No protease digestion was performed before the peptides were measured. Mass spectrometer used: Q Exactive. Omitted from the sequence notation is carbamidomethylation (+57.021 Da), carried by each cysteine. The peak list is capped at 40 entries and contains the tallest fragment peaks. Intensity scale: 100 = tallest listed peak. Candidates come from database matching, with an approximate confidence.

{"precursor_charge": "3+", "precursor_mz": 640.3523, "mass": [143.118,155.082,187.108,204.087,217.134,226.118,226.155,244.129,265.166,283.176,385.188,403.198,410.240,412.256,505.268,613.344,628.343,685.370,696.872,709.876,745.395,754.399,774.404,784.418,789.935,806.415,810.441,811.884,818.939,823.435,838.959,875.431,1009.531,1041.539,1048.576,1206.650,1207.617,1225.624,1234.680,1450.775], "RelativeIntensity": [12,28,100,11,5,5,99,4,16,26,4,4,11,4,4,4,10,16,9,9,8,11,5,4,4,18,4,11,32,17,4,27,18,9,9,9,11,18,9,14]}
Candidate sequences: {"GPKPFSAPKPQTSPSPKPA": "very likely, 90%"}
PTMs: none
Formula: C88H139N23O25
Calculated mass: 1918.0312 Da
Error: +2.0 ppm
Cleavages seen: 8 of 18
Order not fixed by the main ion series: G1-P2, P4-F5, S6-A7, P8-K9, P10-Q11, T12-S15, P16-K17, P18-A19
Peaks accounted for:
187.108 y2 +PA
412.256 y4 +PK
784.418 y8
1009.531 y10 +PQ
505.268 y10²⁺
1234.680 y12 +PK
696.872 y14²⁺ +SA
818.939 y16²⁺ +PF
155.082 b2 +GP
283.176 b3 +K
685.370 b7
754.399 b15²⁺
265.166 b3-H2O
745.395 b15-H2O²⁺
226.118 int. PQ
226.155 int. PK
403.198 int. PFSA
410.240 int. PSPK
628.343 int. PKPFSA